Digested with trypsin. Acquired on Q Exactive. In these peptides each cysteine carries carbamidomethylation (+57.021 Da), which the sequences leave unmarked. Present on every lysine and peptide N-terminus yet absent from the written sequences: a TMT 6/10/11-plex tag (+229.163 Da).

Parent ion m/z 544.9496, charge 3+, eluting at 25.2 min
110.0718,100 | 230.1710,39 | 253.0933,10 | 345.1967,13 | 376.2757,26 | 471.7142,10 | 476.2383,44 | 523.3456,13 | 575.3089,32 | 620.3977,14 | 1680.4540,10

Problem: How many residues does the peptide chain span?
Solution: 10 residues in total.

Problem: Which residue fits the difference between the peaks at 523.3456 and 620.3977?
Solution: The residue mass of proline (P) is 97.0528, which matches the gap of 97.0521.

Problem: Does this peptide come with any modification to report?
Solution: No, there is none to report.

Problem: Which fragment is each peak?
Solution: 376.2757 is y1; 523.3456 is y2; 620.3977 is y3; 345.1967 is b1; 476.2383 is b2; 575.3089 is b3; 471.7142 is b6^2; 253.0933 is internal HD; 110.0718 is Imm-H; 230.1710 is intact tag

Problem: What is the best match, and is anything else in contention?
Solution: DMVHDDAPFK
Confidence: firm
Competing matches: none

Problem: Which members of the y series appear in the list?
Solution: y1, y2 and y3.

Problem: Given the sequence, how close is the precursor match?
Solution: The error is -6.9 ppm relative to the theoretical m/z of 544.9534.

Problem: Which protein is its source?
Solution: Vitellogenin 6 precursor (vtg6, A0A8M1NG90), residues 334 to 343; the same sequence is also encoded elsewhere (other genes: 3).